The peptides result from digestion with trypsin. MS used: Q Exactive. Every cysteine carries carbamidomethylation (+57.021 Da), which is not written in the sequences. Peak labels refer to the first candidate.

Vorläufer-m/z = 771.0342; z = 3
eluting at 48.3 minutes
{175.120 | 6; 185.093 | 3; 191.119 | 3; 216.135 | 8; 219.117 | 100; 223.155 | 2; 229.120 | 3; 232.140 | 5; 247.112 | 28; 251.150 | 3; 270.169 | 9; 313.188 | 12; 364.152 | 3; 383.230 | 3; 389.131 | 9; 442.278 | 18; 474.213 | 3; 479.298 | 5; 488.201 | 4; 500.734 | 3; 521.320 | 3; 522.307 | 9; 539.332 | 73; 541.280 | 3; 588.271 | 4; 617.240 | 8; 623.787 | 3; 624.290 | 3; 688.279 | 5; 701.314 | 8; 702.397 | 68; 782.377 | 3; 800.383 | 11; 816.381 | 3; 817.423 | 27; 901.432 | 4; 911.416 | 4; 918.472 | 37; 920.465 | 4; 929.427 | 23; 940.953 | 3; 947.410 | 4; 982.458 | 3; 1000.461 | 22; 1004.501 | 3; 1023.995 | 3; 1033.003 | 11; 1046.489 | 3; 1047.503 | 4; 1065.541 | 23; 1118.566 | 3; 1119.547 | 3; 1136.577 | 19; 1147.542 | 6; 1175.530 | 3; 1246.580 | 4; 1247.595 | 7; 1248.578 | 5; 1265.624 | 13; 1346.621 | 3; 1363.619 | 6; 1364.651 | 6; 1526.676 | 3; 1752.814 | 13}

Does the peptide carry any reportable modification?
Yes: oxidation on M1.

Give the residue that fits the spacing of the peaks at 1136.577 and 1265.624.
The gap is 129.047, which matches glutamate (E), residue mass 129.043.

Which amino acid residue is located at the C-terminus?
R, arginine.

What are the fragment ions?
175.120,y(1) +R
232.140,y(2) +G
442.278,y(4) +PL
539.332,y(5) +P
270.169,y(5)(2+)
702.397,y(6) +Y
817.423,y(7) +D
918.472,y(8) +T
1065.541,y(9) +F
1136.577,y(10) +A
1265.624,y(11) +E
1752.814,y(15)
940.953,y(16)(2+) +K
1033.003,y(18)(2+) +PS
247.112,b(2) +M(ox)V
947.410,b(8)
474.213,b(8)(2+)
1046.489,b(9) +V
1175.530,b(10) +E
588.271,b(10)(2+)
623.787,b(11)(2+) +A
522.307,y(5)-17
1118.566,y(10)-18
1119.547,y(10)-17
1023.995,y(18)-18(2+)
541.280,b(5)-18
219.117,a(2)
1147.542,a(10)
185.093,int PS
216.135,int SK
229.120,int VE
313.188,int PSK
364.152,int FTD
389.131,int PMC
488.201,int PMCV
617.240,int PMCVE
688.279,int PMCVEA
701.314,int PSKPMC
624.290,b(11)(2+) M+1

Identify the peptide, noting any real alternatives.
1) M(ox)VPSKPMCVEAFTDYPPLGR, 99%

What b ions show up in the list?
b2, b8, b9, b10 and b11.